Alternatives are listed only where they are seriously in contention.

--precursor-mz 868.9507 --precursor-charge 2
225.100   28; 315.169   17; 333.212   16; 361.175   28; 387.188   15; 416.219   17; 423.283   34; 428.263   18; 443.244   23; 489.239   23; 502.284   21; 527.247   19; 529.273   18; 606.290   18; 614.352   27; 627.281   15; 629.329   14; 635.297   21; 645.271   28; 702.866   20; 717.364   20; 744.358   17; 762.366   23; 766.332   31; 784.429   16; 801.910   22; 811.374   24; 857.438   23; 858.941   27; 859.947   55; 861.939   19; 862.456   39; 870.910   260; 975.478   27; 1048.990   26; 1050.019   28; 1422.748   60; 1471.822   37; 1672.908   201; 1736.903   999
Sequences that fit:
1. GSGISSSSVLHGM[+15.9949]VFKK (favoured)
Labelled peaks:
- y7, 862.46
- y13, 1422.75
- b4, 315.17
- b6, 489.24
- b9, 762.37
- y13-H2O++, 702.87
- b9-H2O, 744.36
- b10-H2O, 857.44
- prec-H2O++, 859.95
- prec, 1736.90

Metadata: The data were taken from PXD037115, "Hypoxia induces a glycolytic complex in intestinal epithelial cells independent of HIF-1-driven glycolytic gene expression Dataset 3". The biological source of the sample is Homo sapiens. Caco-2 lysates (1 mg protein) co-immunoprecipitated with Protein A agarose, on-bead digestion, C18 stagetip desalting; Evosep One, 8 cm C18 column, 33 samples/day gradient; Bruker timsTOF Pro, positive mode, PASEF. Conditions of this sample: strain: Caco-2; material: cells. The enzyme used for digestion was trypsin. Fragment peaks have been charge-reduced to 1+ wherever their charge could be determined.